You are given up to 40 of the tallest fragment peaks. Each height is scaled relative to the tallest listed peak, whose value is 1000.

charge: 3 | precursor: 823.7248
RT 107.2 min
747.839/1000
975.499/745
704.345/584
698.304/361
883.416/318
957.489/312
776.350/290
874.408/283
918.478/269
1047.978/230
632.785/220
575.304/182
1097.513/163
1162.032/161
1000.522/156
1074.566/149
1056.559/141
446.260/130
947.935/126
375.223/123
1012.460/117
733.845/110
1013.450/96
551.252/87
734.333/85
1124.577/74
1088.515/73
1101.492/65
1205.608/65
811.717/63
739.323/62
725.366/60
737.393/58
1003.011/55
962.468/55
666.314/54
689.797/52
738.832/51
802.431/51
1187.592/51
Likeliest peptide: YDHLPEQAFYMVGTIEEAVEK
Assignment confidence: 99%
PTMs: none
Calculated mass: 2468.1570 Da
Explained intensity: 87%
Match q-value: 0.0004
Observed mass: 2468.153 Da
Order not fixed by the main ion series: Y1-F9, T14-I15
Interpreted peaks:
375.223 y3
446.260 y4
551.252 b9++
575.304 y5
632.785 b10++
689.797 b11-NH3++
698.304 b11++
704.345 y6
738.832 b12-H2O++
739.323 b12-NH3++
747.839 b12++
776.350 b13++
874.408 b15-H2O++
883.416 b15++
918.478 y8
947.935 b16++
957.489 y9-H2O
975.499 y9
1012.460 b17++
1047.978 b18++
1056.559 y10-H2O
1074.566 y10
1088.515 b19-H2O++
1097.513 b19++
1101.492 b9
1162.032 b20++
1187.592 y11-H2O
1205.608 y11

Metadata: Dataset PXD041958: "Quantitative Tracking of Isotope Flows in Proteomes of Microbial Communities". Conditions of this sample: organism: acid mine drainage microbial community; material: biofilm; time: time point 0; setting: laboratory bioreactor, 40 °C, aerobic. Enzyme: trypsin. Peptides were fragmented with CID and the spectra were recorded on LTQ Orbitrap Velos.